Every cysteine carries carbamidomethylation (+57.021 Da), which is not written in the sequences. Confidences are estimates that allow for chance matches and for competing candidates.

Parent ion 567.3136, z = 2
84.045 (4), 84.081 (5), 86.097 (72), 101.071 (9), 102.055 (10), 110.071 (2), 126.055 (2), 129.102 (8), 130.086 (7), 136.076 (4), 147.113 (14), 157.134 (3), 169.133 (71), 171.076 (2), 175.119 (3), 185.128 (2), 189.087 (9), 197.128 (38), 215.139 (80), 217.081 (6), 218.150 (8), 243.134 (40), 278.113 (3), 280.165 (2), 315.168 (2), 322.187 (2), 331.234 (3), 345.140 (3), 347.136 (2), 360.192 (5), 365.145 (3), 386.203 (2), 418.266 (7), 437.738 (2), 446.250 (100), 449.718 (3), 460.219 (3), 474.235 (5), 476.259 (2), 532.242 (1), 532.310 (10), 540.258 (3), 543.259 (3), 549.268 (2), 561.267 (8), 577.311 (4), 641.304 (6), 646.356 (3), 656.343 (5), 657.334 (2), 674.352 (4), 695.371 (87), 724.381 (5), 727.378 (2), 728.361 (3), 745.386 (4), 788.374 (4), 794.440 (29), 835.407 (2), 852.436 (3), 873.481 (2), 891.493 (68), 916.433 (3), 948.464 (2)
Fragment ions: 84.045 E-H2O immonium, 84.081 K-NH3 immonium, 86.097 L/I immonium, 102.055 E immonium, 129.102 y1-H2O, 130.086 y1-NH3, 136.076 Y immonium, 147.113 y1, 157.134 int LA-CO, 169.133 int PV-CO, 185.128 int LA, 197.128 int PV, 215.139 a2, 218.150 y2, 243.134 b2, 278.113 int YN, 315.168 int NSL, 331.234 y3, 347.136 int YNS-H2O, 360.192 int PVY, 365.145 int YNS, 386.203 int NSLA, 418.266 y4, 437.738 y8-NH3(2+), 446.250 y8(2+), 474.235 int PVYN, 532.310 y5, 561.267 int PVYNS, 674.352 int PVYNSL, 695.371 y6, 794.440 y7, 873.481 y8-H2O, 891.493 y8
Matches:
1) LEPVYNSLAK | almost certain
Mods: none; Formula: C52H84N12O16; Monoisotopic mass: 1132.6128 Da; Error: -0.2 ppm; Protein: Protein disulfide-isomerase A4 (PDIA4, P13667); Organism: Homo sapiens; Neutral mass: 1132.613 Da

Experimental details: Species sampled: Homo sapiens. Recorded for this sample: run type: fraction series; strain: Hep3B; material: cells; health: hepatocellular carcinoma; method: Q Exactive, data-dependent LC-MS/MS; fraction: fraction 4. Method used for fragmentation: HCD.